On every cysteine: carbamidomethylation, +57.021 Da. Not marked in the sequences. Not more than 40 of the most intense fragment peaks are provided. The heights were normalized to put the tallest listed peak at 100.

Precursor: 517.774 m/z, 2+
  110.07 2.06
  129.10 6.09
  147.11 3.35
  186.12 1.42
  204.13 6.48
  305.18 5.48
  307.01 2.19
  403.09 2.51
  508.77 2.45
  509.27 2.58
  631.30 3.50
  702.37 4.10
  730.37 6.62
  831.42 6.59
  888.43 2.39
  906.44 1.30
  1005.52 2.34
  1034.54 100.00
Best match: SRVCQVTGK
Probability correct: 0.99
Modifications: only the fixed ones; Elemental formula: C41H75N15O14S; Theoretical neutral mass: 1033.5339 Da; Bonds covered: 4 of 8; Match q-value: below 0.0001; From protein: Large ribosomal subunit protein bL28 (rpmB, P0A7M4); Protein positions: 2-10; Residues the ladder does not order: S1-Q5
Fragment ions: 129.10 (y1-H2O), 147.11 (y1), 186.12 (y2-H2O), 204.13 (y2), 305.18 (y3), 508.77 (precursor-H2O(2+)), 509.27 (precursor-NH3(2+)), 631.30 (b5), 702.37 (a6), 730.37 (b6), 831.42 (b7), 888.43 (b8), 1034.54 (precursor)

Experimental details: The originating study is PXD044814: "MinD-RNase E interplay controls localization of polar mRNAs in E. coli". The sample was taken from Escherichia coli. Experimental condition: strain: chi1488 (minicell-producing); material: minicells (cell poles); extract: anti-GFP pull-down of MS2-GFP-bound RNA, on-bead tryptic digest. The enzyme used for digestion was trypsin. Source instrument: Q Exactive Plus. Note that fragments of known charge are reported as if singly charged.